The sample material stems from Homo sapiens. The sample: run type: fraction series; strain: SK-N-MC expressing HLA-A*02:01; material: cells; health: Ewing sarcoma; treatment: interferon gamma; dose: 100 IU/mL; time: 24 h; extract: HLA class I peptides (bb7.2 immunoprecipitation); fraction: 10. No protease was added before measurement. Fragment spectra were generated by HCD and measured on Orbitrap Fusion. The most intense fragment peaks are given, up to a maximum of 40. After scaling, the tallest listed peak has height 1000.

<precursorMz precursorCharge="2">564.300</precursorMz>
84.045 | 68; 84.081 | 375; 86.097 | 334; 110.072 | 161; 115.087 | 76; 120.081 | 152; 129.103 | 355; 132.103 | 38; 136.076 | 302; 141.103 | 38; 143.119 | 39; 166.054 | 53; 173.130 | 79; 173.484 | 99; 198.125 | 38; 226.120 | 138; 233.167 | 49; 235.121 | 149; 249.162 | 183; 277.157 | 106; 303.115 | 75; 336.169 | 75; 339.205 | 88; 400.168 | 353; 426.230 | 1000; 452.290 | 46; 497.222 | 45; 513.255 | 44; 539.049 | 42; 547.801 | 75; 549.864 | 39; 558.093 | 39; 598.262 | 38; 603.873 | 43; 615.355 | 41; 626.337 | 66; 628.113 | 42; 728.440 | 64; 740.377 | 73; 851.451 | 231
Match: YLPQLIPHM[+15.9949] (confident)
Monoisotopic mass: 1126.5845 Da; Bonds covered: 6 of 8; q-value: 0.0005; Protein match: Serine/threonine-protein kinase mTOR (MTOR, P42345); Protein positions: 1070-1078; Neutral mass: 1126.585 Da; Residues the ladder does not order: Y1-L2, P3-Q4
Peak annotations: 84.05 (Q-NH3 immonium), 86.10 (L/I immonium), 110.07 (H immonium), 136.08 (Y immonium), 166.05 (y1), 198.13 (internal PQ-CO), 226.12 (internal PQ), 235.12 (internal PH), 249.16 (a2), 277.16 (b2), 303.12 (y2), 336.17 (y3-CH4SO), 339.21 (internal LPQ), 400.17 (y3), 426.23 (y7^2), 452.29 (internal LPQL), 513.26 (y4), 615.36 (b5), 626.34 (y5), 728.44 (b6), 851.45 (y7)